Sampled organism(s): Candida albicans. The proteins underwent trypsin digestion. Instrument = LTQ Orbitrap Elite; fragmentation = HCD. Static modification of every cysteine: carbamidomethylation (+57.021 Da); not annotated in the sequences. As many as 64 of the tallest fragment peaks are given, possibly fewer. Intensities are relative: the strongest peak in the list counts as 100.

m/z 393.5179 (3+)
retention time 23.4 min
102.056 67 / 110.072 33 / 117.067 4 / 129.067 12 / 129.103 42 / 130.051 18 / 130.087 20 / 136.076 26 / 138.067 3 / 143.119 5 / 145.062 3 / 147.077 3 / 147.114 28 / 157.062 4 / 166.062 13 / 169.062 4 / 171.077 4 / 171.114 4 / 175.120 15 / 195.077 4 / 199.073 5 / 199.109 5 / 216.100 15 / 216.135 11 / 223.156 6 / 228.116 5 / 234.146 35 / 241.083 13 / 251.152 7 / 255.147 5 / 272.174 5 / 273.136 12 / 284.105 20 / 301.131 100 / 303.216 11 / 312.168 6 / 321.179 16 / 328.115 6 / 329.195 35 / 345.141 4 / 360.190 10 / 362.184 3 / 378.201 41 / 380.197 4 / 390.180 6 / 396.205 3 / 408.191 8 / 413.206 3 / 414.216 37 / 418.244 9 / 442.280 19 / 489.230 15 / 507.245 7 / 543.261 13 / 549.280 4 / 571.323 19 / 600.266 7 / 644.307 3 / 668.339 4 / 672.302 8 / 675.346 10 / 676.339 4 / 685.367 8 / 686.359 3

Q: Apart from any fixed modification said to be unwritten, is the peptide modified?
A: No modification to report.

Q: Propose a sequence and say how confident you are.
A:
  YHIEEEGSSK | 0.99

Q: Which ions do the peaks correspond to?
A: 147.114 [y1+]; 234.146 [y2+]; 321.179 [y3+]; 378.201 [y4+]; 507.245 [y5+]; 301.131 [b2+]; 414.216 [b3+]; 543.261 [b4+]; 672.302 [b5+]; 129.103 [y1-H2O+]; 130.087 [y1-NH3+]; 216.135 [y2-H2O+]; 360.190 [y4-H2O+]; 489.230 [y5-H2O+]; 396.205 [b3-H2O+]; 273.136 [a2+]; 644.307 [a5+]; 117.067 [int GS-CO]; 145.062 [int GS]; 223.156 [int HI-CO]; 251.152 [int HI]; 362.184 [int HIE-H2O]; 380.197 [int HIE]; 102.056 [imm E]; 110.072 [imm H]; 136.076 [imm Y]

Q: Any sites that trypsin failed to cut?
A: Count: 0.

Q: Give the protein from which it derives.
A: Phosphoglycerate kinase (PGK1, P46273), residues 123 to 132.

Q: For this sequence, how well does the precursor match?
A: Error in ppm: +5.7 (calculated m/z 393.5157).

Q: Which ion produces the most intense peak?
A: Assignment for m/z 301.131: b2+, i.e. the first 2 residues (YH), charge 1+.